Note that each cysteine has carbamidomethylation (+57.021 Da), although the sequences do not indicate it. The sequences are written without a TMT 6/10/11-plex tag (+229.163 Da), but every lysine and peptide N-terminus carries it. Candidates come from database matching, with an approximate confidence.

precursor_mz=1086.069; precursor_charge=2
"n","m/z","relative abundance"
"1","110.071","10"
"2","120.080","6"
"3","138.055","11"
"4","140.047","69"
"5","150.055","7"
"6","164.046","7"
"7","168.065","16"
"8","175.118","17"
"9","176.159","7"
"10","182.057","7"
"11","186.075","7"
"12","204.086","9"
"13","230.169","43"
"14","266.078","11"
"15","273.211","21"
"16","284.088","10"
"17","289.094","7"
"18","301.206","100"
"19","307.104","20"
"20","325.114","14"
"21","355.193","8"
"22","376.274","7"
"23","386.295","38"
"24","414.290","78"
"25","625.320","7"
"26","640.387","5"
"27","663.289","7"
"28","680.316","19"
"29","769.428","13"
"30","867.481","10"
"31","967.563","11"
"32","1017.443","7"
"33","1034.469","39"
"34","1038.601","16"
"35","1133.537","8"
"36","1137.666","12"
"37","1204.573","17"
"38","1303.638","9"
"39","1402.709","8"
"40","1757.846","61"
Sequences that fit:
#1 AIPEEVVAVPQEPTCFR	0.99
PTMs: only the fixed ones; Elemental formula: C94[13C]4H156N23[15N]O29S; Matched intensity: 70%; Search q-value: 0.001; From protein: Tudor domain-containing protein (NEMVEDRAFT_v1g245679, A7SJJ0); Position in protein: 2031-2047; Taxon: Nematostella vectensis
Fragment ions: 120.080 imm F, 175.118 y1, 230.169 whole tag, 273.211 a1, 301.206 b1, 386.295 a2, 414.290 b2, 625.320 int. PEEVVA, 640.387 b4, 663.289 y5-NH3, 680.316 y5, 769.428 b5, 967.563 b7, 1017.443 y8-NH3, 1034.469 y8, 1038.601 b8, 1133.537 y9, 1137.666 b9, 1204.573 y10, 1303.638 y11, 1402.709 y12, 1757.846 y15

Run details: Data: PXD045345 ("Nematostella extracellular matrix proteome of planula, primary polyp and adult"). Material from Nematostella vectensis was analysed. The sample: material: decellularized mesoglea (extracellular matrix). The digesting enzyme was trypsin. For these measurements the instrument was Q Exactive.